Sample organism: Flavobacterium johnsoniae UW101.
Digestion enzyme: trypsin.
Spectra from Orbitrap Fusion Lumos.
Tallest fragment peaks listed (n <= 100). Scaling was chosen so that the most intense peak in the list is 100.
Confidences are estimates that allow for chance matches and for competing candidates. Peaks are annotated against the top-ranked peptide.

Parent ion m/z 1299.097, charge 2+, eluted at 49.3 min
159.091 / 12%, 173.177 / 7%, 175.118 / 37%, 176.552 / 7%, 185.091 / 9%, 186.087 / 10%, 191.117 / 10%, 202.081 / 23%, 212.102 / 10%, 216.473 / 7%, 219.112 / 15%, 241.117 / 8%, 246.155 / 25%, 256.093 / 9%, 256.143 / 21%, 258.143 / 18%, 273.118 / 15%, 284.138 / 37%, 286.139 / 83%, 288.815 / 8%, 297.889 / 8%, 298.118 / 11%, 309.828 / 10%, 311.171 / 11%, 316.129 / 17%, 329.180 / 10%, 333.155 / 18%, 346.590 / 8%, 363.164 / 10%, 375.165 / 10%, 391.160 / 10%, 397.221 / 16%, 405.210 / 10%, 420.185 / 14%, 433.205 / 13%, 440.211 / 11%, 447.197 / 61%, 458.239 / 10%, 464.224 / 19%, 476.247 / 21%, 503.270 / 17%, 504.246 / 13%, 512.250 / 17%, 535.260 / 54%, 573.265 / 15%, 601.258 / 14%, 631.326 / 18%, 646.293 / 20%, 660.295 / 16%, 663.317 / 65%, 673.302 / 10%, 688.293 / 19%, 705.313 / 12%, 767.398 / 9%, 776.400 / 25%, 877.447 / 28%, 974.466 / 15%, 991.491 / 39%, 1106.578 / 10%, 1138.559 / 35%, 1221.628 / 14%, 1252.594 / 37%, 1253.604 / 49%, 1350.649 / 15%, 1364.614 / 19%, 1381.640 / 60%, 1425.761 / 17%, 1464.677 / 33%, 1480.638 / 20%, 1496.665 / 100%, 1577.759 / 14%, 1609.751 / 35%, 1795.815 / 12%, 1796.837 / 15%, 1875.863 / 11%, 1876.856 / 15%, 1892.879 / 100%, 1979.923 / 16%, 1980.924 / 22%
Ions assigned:
  175.118 y1
  246.155 y2
  464.224 y3
  535.260 y4
  663.317 y5
  776.400 y6
  877.447 y7
  991.491 y8
  1138.559 y9
  1252.594 y10
  1381.640 y11
  1496.665 y12
  1609.751 y13
  1795.815 y14
  1892.879 y15
  1979.923 y16
  286.139 b3
  433.205 b4
  504.246 b5
  705.313 b7
  447.197 y3-NH3
  646.293 y5-NH3
  974.466 y8-NH3
  1364.614 y11-NH3
  1875.863 y15-NH3
  601.258 b6-NH3
  688.293 b7-NH3
  258.143 a3
  405.210 a4
  476.247 a5
  185.091 SP internal
  186.087 AN internal
  191.117 FA-CO internal
  202.081 NS internal
  219.112 FA internal
  256.143 PW-CO internal
  273.118 ANS internal
  284.138 PW internal
  311.171 NTI-H2O internal
  329.180 NTI internal
  333.155 FAN internal
  363.164 FNT internal
  391.160 ENF internal
  397.221 PWI internal
  420.185 FANS internal
  512.250 PWID internal
  159.091 W immonium
  1253.604 y10+i
  1876.856 y15-NH3+i
  1980.924 y16+i
Candidate sequences:
1. DGIFANSPWIDENFNTIQAW[Dioxidation]AR	good, 90%
PTMs: dioxidation on W20
Chemical formula: C117H165N31O37
Calculated mass: 2596.1983 Da
Share of listed intensity explained: 79%